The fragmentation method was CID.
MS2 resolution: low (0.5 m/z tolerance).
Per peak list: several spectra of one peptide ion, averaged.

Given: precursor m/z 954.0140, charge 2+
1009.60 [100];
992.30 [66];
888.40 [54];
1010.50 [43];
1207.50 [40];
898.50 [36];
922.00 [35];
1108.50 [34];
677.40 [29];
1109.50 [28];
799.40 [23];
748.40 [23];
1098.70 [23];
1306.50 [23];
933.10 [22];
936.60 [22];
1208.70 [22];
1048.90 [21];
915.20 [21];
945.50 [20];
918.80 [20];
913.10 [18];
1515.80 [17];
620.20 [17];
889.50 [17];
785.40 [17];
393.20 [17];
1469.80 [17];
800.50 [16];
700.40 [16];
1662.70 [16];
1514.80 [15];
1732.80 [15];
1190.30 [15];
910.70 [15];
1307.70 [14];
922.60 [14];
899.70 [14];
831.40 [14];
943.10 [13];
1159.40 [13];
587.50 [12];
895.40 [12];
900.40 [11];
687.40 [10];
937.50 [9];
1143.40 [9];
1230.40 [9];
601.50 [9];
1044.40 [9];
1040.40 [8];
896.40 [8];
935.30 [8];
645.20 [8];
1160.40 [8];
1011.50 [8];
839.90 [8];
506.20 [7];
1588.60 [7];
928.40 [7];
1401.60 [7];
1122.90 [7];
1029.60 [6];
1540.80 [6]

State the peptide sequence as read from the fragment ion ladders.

The precursor, m/z 954.0140 with charge state 2+, has neutral mass 1906.013 Da.

Reading from the C-terminal end, the y series starts at water plus a proton (19.018):
y? 393.20: +374.18 = a stretch that the mass alone does not identify
y? 506.20: +113.00 = L/I
y? 620.20: +114.00 = N
y? 677.40: +57.20 = G
y? 748.40: +71.00 = A
y? 895.40: +147.00 = a gap consistent with F, or M(+15.99)
y? 1009.60: +114.20 = a gap consistent with N, or G + G
y? 1108.50: +98.90 = V
y? 1207.50: +99.00 = V
y? 1306.50: +99.00 = V
y? 1469.80: +163.30 = Y
y? 1540.80: +71.00 = A
Step from the last y ion to MH+: 366.22 = a stretch that the mass alone does not identify

We read the b series from the N-terminus, starting from a proton (1.007):
b? 601.50: +600.49 = a stretch that the mass alone does not identify
b? 700.40: +98.90 = V
b? 799.40: +99.00 = V
b? 898.50: +99.10 = V
b? 1159.40: +260.90 = a gap that fits F + N, or M(+15.99) + N (order open)
b? 1230.40: +71.00 = A
b? 1401.60: +171.20 = a gap that fits G + N (order open)
b? 1514.80: +113.20 = L/I
b? 1732.80: +218.00 = a gap that fits A + F, or A + M(+15.99), or C + D, or M + S (order open)
MH+ less water exceeds the last b ion by 156.21, corresponding to R

Result: (366.22 Da)AYVVV(114.20 Da)(147.00 Da)AGNL(218.00 Da)R, incomplete where a mass is shown. L is written for L/I.

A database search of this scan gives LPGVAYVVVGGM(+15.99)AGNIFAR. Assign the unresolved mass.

366.22 Da is LPGV, whose residues add up to 366.227.
114.20 Da is GG, whose residues add up to 114.043.
147.00 Da is M(+15.99), whose residues add up to 147.035.
218.00 Da is FA, whose residues add up to 218.106.
Whole peptide: calculated 1906.013 Da, measured 1906.013.

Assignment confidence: very high
Ion assignments: y3+ 393.20 | y4+ 506.20 | b6+ 601.50 | y5+ 620.20 | y6+ 677.40 | b7+ 700.40 | y7+ 748.40 | b8+ 799.40 | y8+ 895.40 | y8+ iso1 896.40 | b9+ 898.50 | y9-NH3+ 935.30 | y10+ 1009.60 | y10+ iso1 1010.50 | y11+ 1108.50 | y11+ iso1 1109.50 | b12+ 1159.40 | b12+ iso1 1160.40 | y12+ 1207.50 | y12+ iso1 1208.70 | b13+ 1230.40 | y13+ 1306.50 | y13+ iso1 1307.70 | b15+ 1401.60 | y14+ 1469.80 | b16+ 1514.80 | b16+ iso1 1515.80 | y15+ 1540.80 | b18+ 1732.80